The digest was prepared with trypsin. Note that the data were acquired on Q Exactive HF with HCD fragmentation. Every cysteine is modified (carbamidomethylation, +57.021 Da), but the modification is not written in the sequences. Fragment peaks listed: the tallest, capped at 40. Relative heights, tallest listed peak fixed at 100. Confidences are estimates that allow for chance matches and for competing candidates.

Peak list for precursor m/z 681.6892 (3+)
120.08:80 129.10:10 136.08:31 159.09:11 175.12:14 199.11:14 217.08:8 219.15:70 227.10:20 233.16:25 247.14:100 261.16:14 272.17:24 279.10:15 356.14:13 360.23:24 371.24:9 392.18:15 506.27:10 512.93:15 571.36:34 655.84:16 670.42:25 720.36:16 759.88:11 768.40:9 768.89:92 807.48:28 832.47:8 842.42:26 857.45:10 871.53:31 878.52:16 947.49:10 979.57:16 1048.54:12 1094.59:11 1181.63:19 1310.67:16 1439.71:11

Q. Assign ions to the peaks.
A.
y1 +R 175.12
y2 +P 272.17
y3 +V 371.24
y5 +SL 571.36
y6 +V 670.42
y7 +H 807.48
y8 +A 878.52
y9 +T 979.57
y10 +N[+0.9840] 1094.59
y11 +S 1181.63
y12 +E 1310.67
y12++ 655.84
y13 +E 1439.71
y13++ 720.36
y14++ +P 768.89
y15++ +F 842.42
b2 +VF 247.14
b3 +I 360.23
y14-H2O++ 759.88
a2 219.15
PE-CO internal 199.11
ES internal 217.08
PE internal 227.10
FI-CO internal 233.16
FI internal 261.16
PEE internal 356.14
imm F 120.08

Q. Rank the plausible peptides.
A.
1. VFIFPEESN[+0.9840]TAHVSLVPR (near certain, 99%)

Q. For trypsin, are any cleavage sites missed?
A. There are none.

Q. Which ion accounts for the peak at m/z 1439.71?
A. The ion y13 accounts for m/z 1439.71: the last 13 residues (EESNTAHVSLVPR), charge 1+.

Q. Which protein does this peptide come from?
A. Pentraxin family member (A0A8W4FJ20), residues 40 to 57 (other genes whose proteins hold it: 2).

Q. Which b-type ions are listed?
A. b2 and b3.